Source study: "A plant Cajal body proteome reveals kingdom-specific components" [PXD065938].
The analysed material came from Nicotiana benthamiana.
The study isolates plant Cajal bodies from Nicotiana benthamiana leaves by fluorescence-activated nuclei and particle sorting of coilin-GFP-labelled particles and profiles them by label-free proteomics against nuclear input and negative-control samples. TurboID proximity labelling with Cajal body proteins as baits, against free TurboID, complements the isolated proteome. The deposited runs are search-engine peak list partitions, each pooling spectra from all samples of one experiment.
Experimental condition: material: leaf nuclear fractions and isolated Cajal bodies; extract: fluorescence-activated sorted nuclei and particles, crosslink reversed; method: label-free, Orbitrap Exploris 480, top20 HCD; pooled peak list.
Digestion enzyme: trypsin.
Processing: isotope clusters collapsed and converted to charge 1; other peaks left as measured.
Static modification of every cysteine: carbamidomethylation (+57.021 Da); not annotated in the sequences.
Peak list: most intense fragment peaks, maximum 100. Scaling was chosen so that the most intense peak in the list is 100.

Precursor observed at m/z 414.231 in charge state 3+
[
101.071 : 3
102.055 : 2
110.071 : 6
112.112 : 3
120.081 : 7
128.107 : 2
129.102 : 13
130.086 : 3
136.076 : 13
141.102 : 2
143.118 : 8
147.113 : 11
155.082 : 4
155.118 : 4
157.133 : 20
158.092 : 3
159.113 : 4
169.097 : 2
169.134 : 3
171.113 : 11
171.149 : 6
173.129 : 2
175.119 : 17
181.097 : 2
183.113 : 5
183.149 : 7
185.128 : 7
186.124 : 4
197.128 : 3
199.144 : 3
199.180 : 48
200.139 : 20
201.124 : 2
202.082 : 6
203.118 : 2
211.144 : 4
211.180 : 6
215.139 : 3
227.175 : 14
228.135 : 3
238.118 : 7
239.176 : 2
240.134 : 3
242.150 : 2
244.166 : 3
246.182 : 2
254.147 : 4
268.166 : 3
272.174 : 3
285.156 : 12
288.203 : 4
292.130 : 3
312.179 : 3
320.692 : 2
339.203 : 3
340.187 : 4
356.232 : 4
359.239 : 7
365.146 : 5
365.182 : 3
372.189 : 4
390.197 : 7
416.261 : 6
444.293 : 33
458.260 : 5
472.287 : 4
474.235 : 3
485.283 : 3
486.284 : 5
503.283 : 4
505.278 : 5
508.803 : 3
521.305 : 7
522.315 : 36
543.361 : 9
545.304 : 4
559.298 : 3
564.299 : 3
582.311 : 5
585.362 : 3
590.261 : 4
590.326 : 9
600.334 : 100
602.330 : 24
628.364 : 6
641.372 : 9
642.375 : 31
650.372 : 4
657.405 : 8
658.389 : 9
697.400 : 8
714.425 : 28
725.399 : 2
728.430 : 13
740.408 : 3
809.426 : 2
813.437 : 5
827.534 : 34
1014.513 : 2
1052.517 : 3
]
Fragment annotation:
ion	m/z
y1+	175.119
y2+	312.179
y4+	522.315
y5+	650.372
y6+	813.437
y8+	1014.513
y9++	564.299
b2+	227.175
y1-NH3+	158.092
a2+	199.180
imm(Q)	101.071
imm(H)	110.071
imm(Y)	136.076
Likeliest peptide: IISNYQPLHR, 99%
Modifications: none | Formula: C56H89N17O15 | Theoretical neutral mass: 1239.6724 Da | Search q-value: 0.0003 | Order not fixed by the main ion series: S3-N4, P7-L8